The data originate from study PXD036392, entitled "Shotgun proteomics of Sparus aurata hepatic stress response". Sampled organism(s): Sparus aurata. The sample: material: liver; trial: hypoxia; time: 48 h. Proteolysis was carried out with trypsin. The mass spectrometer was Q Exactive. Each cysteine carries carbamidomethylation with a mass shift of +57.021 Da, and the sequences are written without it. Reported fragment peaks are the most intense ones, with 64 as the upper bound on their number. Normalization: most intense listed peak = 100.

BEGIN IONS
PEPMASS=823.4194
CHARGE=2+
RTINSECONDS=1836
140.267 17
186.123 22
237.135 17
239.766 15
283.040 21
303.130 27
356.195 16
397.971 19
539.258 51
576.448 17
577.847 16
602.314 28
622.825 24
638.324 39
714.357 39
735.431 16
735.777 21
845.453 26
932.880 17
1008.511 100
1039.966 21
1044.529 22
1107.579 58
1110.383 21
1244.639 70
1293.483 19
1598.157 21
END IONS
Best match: STNVHVYSRPGASAIS (confidence 90%)
Modifications: none
Chemical formula: C70H112N22O24
Theoretical neutral mass: 1644.8220 Da
Bond coverage: 7 of 15
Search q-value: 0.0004
Source protein: Catalase (CAT, M9P0A8)
Taxon: Sparus aurata
Stretches of unproven order: S1-N3, S8-R9, P10-A14, I15-S16
Peak assignments:
mz,ion
237.14,int. VH
303.13,b3
539.26,b5
602.31,y7
622.83,y12 2+
638.32,b6
714.36,b14 2+
845.45,y9
1008.51,y10
1044.53,b9
1107.58,y11
1244.64,y12